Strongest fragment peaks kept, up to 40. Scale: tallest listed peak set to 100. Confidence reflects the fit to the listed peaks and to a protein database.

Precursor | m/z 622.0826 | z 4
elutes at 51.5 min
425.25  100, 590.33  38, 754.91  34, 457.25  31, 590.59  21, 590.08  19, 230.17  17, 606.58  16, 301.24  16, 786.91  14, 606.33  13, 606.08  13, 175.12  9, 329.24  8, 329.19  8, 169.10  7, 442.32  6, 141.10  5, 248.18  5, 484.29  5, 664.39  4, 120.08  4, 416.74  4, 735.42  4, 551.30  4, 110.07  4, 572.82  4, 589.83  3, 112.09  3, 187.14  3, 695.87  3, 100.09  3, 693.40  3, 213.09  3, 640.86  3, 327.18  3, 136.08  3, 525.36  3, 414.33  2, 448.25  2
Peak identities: y1 = 175.12, y3 = 329.19, y8^2 = 457.25, b1 = 329.24, b2 = 442.32, b12^2 = 786.91, y8-64^2 = 425.25, b3-64 = 525.36, a1 = 301.24, a2 = 414.33, precursor-64^4 = 606.08, R-17 immonium = 112.09, intact tag = 230.17, precursor-64^4 13C = 606.33, precursor-64^4 13C2 = 606.58
Proposed peptide: [TMT6plex]-VLM[Oxidation]ATNRPDTLDPALM[Oxidation]RPGR, 90%
PTMs: a TMT 6/10/11-plex tag on the N-terminus, oxidation on M3 and oxidation on M16
Formula: C102[13C]4H182N31[15N]O32S2
Monoisotopic mass: 2484.3144 Da
Explained intensity: 58%
Bond coverage: 5 of 19
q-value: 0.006
Source protein: 26S proteasome regulatory subunit 7 (Psmc2, P46471)
Position in protein: 317-336
Taxon: Mus musculus
Order not shown by the fragments: M3-D12, P13-R17, P18-G19

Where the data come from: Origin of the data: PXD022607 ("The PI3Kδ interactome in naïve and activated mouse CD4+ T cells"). Sample organism: Mus musculus. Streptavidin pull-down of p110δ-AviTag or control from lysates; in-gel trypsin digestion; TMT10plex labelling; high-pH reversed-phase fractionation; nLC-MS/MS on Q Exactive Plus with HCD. Experimental condition: material: CD4+ T cell blasts; extract: streptavidin affinity purification; mixed: p110δ-AviTag vs control pull-down, unstimulated vs TCR-stimulated. Peptides were produced with trypsin as the protease. Acquisition details: instrument Q Exactive Plus, fragmentation HCD.